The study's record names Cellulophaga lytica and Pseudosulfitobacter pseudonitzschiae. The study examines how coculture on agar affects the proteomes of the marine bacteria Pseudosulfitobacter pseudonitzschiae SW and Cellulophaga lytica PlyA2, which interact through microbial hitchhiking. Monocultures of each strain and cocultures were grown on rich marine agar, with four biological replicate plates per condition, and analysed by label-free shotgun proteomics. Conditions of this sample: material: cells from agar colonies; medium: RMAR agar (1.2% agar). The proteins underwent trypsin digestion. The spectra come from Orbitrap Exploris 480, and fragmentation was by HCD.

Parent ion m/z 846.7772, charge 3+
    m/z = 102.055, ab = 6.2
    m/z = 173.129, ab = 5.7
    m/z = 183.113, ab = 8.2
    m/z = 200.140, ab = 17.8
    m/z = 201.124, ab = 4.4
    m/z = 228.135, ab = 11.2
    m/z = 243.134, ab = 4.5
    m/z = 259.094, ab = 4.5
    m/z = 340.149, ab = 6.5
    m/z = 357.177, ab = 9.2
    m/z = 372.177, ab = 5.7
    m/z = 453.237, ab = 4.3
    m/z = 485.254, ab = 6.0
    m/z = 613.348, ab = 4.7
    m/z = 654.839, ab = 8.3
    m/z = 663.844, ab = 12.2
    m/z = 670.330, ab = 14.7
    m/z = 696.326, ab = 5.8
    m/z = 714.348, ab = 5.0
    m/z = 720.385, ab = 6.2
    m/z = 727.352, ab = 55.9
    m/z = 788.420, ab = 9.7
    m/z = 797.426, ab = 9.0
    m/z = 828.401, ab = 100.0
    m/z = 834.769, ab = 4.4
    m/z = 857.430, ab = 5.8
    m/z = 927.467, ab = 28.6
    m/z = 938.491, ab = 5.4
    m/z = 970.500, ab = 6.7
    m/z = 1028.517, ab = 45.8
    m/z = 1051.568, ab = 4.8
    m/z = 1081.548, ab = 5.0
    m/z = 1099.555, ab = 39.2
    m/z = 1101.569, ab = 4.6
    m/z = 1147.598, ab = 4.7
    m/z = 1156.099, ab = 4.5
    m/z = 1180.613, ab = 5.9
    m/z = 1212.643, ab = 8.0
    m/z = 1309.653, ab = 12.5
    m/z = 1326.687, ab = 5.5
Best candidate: QVEIDEKLLEEIATVTGGQYFR 90%
Mods: none
Molecular formula: C113H180N28O38
Calculated mass: 2537.3013 Da
Bonds covered: 10 of 21
Protein: von Willebrand factor type A (Celly_1142, F0RFM2)
Species: Cellulophaga lytica
Precursor neutral mass: 2537.310 Da
Peaks accounted for: 485.254 [y(3)] | 670.330 [y(5)] | 727.352 [y(6)] | 828.401 [y(7)] | 927.467 [y(8)] | 1028.517 [y(9)] | 1099.555 [y(10)] | 1212.643 [y(11)] | 1156.099 [y(20)^2] | 228.135 [b(2)] | 357.177 [b(3)] | 1326.687 [b(11)] | 663.844 [b(11)^2] | 720.385 [b(12)^2] | 1081.548 [y(10)-18] | 340.149 [b(3)-17] | 453.237 [b(4)-17] | 696.326 [b(6)-18] | 938.491 [b(8)-17] | 1051.568 [b(9)-17] | 1180.613 [b(10)-17] | 1309.653 [b(11)-17] | 654.839 [b(11)-18^2] | 797.426 [b(14)-18^2] | 200.140 [a(2)] | 173.129 [int TV-28] | 183.113 [int TV-18] | 201.124 [int TV] | 243.134 [int EI] | 259.094 [int EE] | 372.177 [int LEE] | 102.055 [immonium E]